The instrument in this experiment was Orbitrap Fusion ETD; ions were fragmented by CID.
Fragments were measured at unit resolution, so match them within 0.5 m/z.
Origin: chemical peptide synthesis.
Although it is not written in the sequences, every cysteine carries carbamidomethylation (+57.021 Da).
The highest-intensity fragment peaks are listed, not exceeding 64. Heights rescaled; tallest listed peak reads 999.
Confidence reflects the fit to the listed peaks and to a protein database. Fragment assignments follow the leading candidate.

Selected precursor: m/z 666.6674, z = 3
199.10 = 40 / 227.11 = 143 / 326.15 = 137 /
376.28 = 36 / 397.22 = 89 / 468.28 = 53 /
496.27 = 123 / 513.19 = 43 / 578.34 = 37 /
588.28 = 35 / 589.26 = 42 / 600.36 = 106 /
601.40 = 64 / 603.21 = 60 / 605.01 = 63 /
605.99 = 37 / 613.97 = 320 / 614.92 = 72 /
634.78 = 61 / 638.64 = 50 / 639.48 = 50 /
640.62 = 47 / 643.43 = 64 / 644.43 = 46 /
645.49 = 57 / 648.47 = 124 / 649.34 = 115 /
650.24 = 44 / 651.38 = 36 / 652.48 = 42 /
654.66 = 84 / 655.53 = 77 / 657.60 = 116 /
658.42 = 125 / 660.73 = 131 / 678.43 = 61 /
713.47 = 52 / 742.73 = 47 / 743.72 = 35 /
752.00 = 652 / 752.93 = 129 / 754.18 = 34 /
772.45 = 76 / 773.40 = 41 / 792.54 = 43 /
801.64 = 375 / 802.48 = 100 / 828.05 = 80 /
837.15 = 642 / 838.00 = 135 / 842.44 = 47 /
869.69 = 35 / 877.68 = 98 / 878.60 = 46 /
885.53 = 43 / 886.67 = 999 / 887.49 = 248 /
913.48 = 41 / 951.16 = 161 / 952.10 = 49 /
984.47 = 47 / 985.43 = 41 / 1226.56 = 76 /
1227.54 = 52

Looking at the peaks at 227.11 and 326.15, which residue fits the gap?
Measured gap 99.04 versus residue mass 99.07: a match to valine (V).

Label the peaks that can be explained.
376.28 [y3 +TQK]; 600.36 [y5 +SH]; 713.47 [y6 +I]; 842.44 [y7 +E]; 913.48 [y8 +A]; 1226.56 [y11 +PSE]; 613.97 [y11^2]; 678.43 [y12^2 +E]; 752.00 [y13^2 +F]; 801.64 [y14^2 +V]; 837.15 [y15^2 +A]; 886.67 [y16^2 +V]; 951.16 [y17^2 +E]; 227.11 [b2 +PE]; 326.15 [b3 +V]; 397.22 [b4 +A]; 496.27 [b5 +V]; 772.45 [b7 +FE]; 877.68 [y16-H2O^2]; 468.28 [a5]; 660.73 [precursor-H2O^3]; 773.40 [b7 iso1]; 1227.54 [y11 iso1]

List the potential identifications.
PEVAVFEPSEAEISHTQK (99%)